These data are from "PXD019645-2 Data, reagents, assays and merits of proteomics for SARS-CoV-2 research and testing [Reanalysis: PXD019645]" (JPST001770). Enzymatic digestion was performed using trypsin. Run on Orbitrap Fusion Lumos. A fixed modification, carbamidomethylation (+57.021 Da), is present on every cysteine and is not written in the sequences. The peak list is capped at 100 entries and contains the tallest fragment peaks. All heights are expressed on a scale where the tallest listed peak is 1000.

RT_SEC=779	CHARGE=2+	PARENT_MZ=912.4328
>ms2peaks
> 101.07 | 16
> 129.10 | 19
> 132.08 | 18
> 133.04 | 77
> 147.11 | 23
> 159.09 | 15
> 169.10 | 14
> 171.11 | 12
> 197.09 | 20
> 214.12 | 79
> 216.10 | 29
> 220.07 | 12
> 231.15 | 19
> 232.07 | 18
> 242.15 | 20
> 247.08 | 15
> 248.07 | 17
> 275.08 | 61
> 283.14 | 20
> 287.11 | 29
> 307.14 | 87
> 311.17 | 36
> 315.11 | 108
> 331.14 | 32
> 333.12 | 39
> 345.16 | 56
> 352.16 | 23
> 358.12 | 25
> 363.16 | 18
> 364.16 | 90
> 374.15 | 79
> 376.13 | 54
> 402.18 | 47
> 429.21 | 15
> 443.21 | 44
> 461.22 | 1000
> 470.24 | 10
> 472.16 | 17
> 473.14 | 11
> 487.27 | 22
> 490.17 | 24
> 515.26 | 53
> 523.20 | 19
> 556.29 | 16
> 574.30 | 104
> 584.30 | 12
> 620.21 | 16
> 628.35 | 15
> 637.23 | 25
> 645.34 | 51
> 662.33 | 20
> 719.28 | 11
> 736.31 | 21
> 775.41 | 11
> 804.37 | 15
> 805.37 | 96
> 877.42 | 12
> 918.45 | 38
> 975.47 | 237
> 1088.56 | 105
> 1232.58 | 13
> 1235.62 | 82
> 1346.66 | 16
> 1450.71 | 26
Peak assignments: 101.07 (immonium Q) | 129.10 (y1-H2O+) | 133.04 (immonium C(cam)) | 147.11 (y1+) | 171.11 (LG internal) | 197.09 (b2-NH3+) | 214.12 (b2+) | 216.10 (SQ internal) | 220.07 (CS-CO internal) | 232.07 (CA internal) | 247.08 (NC-CO internal) | 248.07 (CS internal) | 275.08 (NC internal) | 307.14 (y2+) | 315.11 (PGC internal) | 331.14 (GLC internal) | 345.16 (LCA internal) | 358.12 (CSQ-H2O internal) | 363.16 (SQF internal) | 364.16 (y3+) | 374.15 (b3+) | 376.13 (CSQ internal) | 402.18 (GLCA internal) | 461.22 (y4+) | 490.17 (NCSQ internal) | 523.20 (CSQF internal) | 574.30 (y5+) | 645.34 (y6+) | 719.28 (b6-NH3+) | 736.31 (b6+) | 805.37 (y7+) | 918.45 (y8+) | 975.47 (y9+) | 1088.56 (y10+) | 1235.62 (y11+) | 1346.66 (y12-NH3+) | 1450.71 (y13+)
Proposed peptide: VNCSQFLGLCALPGCK
ID confidence: very high
PTMs: only the fixed ones
Chemical formula: C77H126N22O23S3
Calculated monoisotopic mass: 1822.8528 Da
Error: -1.0 ppm
Cleavages seen: 13 of 15
Neutral mass: 1822.851 Da
Residues the ladder does not order: V1-N2, S4-Q5